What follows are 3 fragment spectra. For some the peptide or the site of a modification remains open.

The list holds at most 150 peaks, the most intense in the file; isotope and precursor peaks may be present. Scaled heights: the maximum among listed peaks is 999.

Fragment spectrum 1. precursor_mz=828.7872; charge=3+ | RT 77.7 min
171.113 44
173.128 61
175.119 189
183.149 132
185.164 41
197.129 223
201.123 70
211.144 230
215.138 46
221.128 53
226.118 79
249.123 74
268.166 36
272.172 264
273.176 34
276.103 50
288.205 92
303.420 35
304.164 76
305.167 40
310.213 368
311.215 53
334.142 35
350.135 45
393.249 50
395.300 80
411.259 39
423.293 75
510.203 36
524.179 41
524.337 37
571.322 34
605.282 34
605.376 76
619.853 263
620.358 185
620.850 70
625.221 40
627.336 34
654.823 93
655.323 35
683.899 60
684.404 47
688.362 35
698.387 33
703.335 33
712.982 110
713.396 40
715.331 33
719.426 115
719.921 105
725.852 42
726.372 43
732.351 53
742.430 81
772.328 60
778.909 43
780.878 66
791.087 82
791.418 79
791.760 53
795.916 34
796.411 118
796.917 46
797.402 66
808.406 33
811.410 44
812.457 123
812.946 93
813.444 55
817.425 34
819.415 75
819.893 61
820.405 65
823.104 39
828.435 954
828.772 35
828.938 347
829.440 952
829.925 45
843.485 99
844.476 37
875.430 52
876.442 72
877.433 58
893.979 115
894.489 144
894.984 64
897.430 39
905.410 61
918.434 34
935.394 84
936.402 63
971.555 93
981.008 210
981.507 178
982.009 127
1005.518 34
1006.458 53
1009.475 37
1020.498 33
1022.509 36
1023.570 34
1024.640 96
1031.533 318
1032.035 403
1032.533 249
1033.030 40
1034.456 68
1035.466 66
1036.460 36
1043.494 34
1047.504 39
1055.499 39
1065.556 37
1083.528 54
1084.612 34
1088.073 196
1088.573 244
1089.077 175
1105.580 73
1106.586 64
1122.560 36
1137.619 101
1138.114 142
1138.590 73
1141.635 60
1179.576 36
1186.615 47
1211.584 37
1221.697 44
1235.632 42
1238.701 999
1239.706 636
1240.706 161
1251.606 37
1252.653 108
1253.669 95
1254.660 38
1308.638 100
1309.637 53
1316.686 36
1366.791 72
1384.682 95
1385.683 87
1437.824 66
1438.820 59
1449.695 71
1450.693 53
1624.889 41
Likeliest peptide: LPVITC[+71.0371]YADAKPGLQTHGFIIR
P(correct): 90%
Calculated monoisotopic mass: 2483.3359 Da
Peaks accounted for:
| m/z | ion |
|---|---|
| 171.11 | int GL |
| 175.12 | y1 |
| 183.15 | a2 |
| 197.13 | int PV |
| 211.14 | b2 |
| 215.14 | int IT |
| 268.17 | int PGL |
| 276.10 | int TC[+71.0371] |
| 288.21 | y2 |
| 310.21 | b3 |
| 311.22 | b3 isotope |
| 350.14 | int YAD |
| 395.30 | a4 |
| 411.26 | int PVIT |
| 423.29 | b4 |
| 510.20 | int TC[+71.0371]YA |
| 524.18 | int C[+71.0371]YAD |
| 524.34 | b5 |
| 571.32 | y10++ |
| 605.38 | y5 |
| 619.85 | y11++ |
| 620.36 | y11++ isotope |
| 683.90 | y12++ |
| 684.40 | y12++ isotope |
| 698.39 | b6 |
| 719.43 | y13++ |
| 719.92 | y13++ isotope |
| 742.43 | y6 |
| 791.09 | y21+++ |
| 791.42 | y21+++ isotope |
| 812.46 | y15++ |
| 823.10 | precursor-NH3+++ |
| 843.49 | y7 |
| 893.98 | y16++ |
| 971.56 | y8 |
| 981.01 | y17++ |
| 981.51 | y17++ isotope |
| 982.01 | y17++ 2nd isotope |
| 1022.51 | y18-H2O++ |
| 1031.53 | y18++ |
| 1032.04 | y18++ isotope |
| 1032.53 | y18++ 2nd isotope |
| 1033.03 | y18++ 3rd isotope |
| 1047.50 | b9 |
| 1084.61 | y9 |
| 1088.07 | y19++ |
| 1088.57 | y19++ isotope |
| 1089.08 | y19++ 2nd isotope |
| 1137.62 | y20++ |
| 1138.11 | y20++ isotope |
| 1141.64 | y10 |
| 1221.70 | y11-NH3 |
| 1238.70 | y11 |
| 1239.71 | y11 isotope |
| 1240.71 | y11 2nd isotope |
| 1366.79 | y12 |
| 1437.82 | y13 |
| 1438.82 | y13 isotope |

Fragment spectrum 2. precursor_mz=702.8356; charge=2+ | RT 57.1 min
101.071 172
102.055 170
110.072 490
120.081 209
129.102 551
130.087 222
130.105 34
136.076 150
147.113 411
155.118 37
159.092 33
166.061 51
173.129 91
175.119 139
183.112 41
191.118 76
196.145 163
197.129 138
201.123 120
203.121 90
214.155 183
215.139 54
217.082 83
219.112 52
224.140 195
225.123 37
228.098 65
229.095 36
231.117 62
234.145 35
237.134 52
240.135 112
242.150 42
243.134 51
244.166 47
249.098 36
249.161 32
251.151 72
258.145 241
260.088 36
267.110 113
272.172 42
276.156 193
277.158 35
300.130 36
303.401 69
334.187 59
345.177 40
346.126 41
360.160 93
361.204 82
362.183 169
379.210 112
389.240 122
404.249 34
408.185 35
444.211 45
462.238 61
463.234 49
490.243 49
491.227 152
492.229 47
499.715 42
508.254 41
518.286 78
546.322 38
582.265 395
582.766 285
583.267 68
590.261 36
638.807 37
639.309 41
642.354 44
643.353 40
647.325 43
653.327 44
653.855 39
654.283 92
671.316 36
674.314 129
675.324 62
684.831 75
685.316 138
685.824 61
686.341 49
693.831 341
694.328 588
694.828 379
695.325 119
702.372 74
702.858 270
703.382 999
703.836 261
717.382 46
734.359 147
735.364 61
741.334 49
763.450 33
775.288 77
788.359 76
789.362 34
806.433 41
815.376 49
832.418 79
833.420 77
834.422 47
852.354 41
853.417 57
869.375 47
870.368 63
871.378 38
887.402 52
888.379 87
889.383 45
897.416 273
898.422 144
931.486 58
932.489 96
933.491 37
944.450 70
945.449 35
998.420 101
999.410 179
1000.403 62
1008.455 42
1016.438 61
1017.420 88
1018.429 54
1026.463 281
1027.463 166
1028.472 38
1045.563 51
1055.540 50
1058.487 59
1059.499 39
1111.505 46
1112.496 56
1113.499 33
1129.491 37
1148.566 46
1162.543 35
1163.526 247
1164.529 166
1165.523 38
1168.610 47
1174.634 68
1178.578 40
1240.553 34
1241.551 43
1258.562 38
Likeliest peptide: QLHEYSEELEK
P(correct): 99%
Calculated monoisotopic mass: 1403.6569 Da
Peaks accounted for:
| m/z | ion |
|---|---|
| 101.07 | a1 |
| 102.06 | immonium E |
| 110.07 | immonium H |
| 129.10 | y1-H2O |
| 130.09 | y1-NH3 |
| 130.11 | y1-H2O isotope |
| 136.08 | immonium Y |
| 147.11 | y1 |
| 214.16 | a2 |
| 215.14 | int EL-CO |
| 217.08 | int SE |
| 224.14 | b2-H2O |
| 225.12 | b2-NH3 |
| 242.15 | b2 |
| 243.13 | int EL |
| 249.10 | int HE-H2O |
| 251.15 | int LH |
| 258.15 | y2-H2O |
| 267.11 | int HE |
| 276.16 | y2 |
| 277.16 | y2 isotope |
| 346.13 | int SEE |
| 361.20 | b3-H2O |
| 362.18 | b3-NH3 |
| 379.21 | b3 |
| 389.24 | y3 |
| 490.24 | b4-H2O |
| 491.23 | b4-NH3 |
| 492.23 | b4-NH3 isotope |
| 499.72 | b8-H2O++ |
| 508.25 | b4 |
| 518.29 | y4 |
| 582.27 | y9++ |
| 582.77 | y9++ isotope |
| 583.27 | y9++ 2nd isotope |
| 638.81 | y10++ |
| 639.31 | y10++ isotope |
| 647.33 | y5 |
| 654.28 | b5-NH3 |
| 671.32 | b5 |
| 693.83 | precursor-H2O++ |
| 694.33 | precursor-NH3++ |
| 694.83 | precursor-NH3++ isotope |
| 695.33 | precursor-NH3++ 2nd isotope |
| 734.36 | y6 |
| 735.36 | y6 isotope |
| 869.38 | b7-H2O |
| 870.37 | b7-NH3 |
| 871.38 | b7-NH3 isotope |
| 887.40 | b7 |
| 897.42 | y7 |
| 898.42 | y7 isotope |
| 998.42 | b8-H2O |
| 999.41 | b8-NH3 |
| 1008.46 | y8-H2O |
| 1016.44 | b8 |
| 1026.46 | y8 |
| 1027.46 | y8 isotope |
| 1028.47 | y8 2nd isotope |
| 1111.51 | b9-H2O |
| 1112.50 | b9-NH3 |
| 1113.50 | b9-NH3 isotope |
| 1163.53 | y9 |
| 1164.53 | y9 isotope |
| 1165.52 | y9 2nd isotope |
| 1240.55 | b10-H2O |
| 1241.55 | b10-H2O isotope |
| 1258.56 | b10 |

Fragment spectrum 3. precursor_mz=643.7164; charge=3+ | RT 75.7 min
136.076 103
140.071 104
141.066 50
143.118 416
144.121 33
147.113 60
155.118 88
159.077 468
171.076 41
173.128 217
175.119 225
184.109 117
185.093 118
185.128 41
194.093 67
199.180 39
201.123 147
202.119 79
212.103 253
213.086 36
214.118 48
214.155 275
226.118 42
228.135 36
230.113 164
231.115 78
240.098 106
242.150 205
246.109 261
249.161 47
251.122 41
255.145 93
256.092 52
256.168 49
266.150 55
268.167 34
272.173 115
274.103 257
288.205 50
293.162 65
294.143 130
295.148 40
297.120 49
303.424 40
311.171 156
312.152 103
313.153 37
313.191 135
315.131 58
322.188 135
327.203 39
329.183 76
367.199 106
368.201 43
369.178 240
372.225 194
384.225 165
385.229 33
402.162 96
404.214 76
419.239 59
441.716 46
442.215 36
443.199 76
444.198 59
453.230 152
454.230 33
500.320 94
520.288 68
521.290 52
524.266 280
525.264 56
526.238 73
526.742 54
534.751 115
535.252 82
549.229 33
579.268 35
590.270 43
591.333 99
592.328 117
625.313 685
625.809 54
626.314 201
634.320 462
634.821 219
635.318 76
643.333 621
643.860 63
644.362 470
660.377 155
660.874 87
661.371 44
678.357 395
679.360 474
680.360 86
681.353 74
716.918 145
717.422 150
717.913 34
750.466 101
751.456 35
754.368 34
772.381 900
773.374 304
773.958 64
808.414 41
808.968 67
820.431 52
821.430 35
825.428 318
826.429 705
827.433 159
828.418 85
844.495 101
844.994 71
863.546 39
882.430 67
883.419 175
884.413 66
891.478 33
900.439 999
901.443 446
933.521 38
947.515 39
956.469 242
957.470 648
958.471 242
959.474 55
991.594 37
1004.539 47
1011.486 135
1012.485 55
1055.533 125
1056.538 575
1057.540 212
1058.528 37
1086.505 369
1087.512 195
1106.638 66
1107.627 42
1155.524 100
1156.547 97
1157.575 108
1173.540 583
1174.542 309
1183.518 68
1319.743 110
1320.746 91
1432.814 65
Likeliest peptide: [+57.0215]-LAAAILGGVDQIHIKPGAK
P(correct): 30%
Lower-ranked matches: something unlisted (prob. 70%)
Peaks accounted for:
| m/z | ion |
|---|---|
| 143.12 | a1 |
| 144.12 | a1 isotope |
| 147.11 | y1 |
| 201.12 | y2-NH3 |
| 214.16 | a2 |
| 242.15 | b2 |
| 313.19 | b3 |
| 372.23 | y4 |
| 384.23 | b4 |
| 385.23 | b4 isotope |
| 500.32 | y5 |
| 660.38 | y13++ |
| 660.87 | y13++ isotope |
| 661.37 | y13++ 2nd isotope |
| 716.92 | y14++ |
| 717.42 | y14++ isotope |
| 750.47 | y7 |
| 808.97 | y16++ |
| 844.50 | y17++ |
| 844.99 | y17++ isotope |
| 863.55 | y8 |
| 991.59 | y9 |
| 1106.64 | y10 |
| 1319.74 | y13 |
| 1320.75 | y13 isotope |
| 1432.81 | y14 |

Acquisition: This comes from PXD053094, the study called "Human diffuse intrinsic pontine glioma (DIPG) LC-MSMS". The sample is from Homo sapiens. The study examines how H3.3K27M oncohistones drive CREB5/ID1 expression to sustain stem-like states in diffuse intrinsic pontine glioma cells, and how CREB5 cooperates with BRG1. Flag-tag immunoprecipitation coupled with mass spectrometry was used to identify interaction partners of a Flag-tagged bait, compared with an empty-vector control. Experimental condition: material: anti-Flag immunoprecipitate from whole-cell lysate; extract: Flag affinity pull-down, SDS-PAGE gel bands. The protein sample was treated with trypsin for digestion. Measured on Q Exactive HF (HCD).